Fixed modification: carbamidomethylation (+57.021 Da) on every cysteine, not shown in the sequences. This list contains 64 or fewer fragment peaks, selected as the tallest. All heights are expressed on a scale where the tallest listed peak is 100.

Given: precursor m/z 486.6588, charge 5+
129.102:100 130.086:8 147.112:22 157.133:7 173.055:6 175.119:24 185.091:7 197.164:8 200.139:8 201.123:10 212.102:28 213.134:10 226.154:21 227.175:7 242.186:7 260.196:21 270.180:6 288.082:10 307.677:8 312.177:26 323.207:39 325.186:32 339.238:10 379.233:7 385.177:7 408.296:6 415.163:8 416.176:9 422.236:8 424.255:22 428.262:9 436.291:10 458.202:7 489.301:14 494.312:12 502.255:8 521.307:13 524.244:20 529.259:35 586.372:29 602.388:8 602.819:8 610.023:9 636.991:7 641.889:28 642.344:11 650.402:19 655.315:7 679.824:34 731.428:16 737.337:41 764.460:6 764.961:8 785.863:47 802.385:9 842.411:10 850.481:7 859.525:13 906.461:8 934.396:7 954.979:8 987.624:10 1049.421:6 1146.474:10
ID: PNLVPPKIPDGERVDFDDIHR
Chance of being right: 0.99
PTMs: none
Molecular formula: C108H169N31O33
Theoretical neutral mass: 2428.2499 Da
Precursor error: +3.2 ppm
Matched intensity: 42%
Backbone bonds with an ion: 14 of 20
Source protein: Troponin T, cardiac muscle (TNNT2, P45379)
Position in protein: 82-102
Observed mass: 2428.258 Da
Order not fixed by the main ion series: P1-N2, G11-D15
Fragment ions: 785.863: y13(2+), 737.337: y12(2+), 323.207: PPK internal, 679.824: y11(2+), 325.186: b3, 212.102: b2, 312.177: y2, 175.119: y1, 424.255: b4, 524.244: y13(3+), 521.307: b5, 213.134: y3(2+), 436.291: PPKI internal, 339.238: PKI internal, 842.411: y14(2+), 802.385: y6, 906.461: y15(2+), 954.979: y16(2+), 636.991: y16(3+), 458.202: DGER internal, 655.315: y5

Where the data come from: Taxonomy: Homo sapiens. Conditions of this sample: clinical group: histologically normal; time: fetal; material: heart; extract: basic reversed-phase peptide fractionation; method: basic reversed-phase fractionation, LTQ Orbitrap Elite; fraction: 27. The fragments were produced by HCD.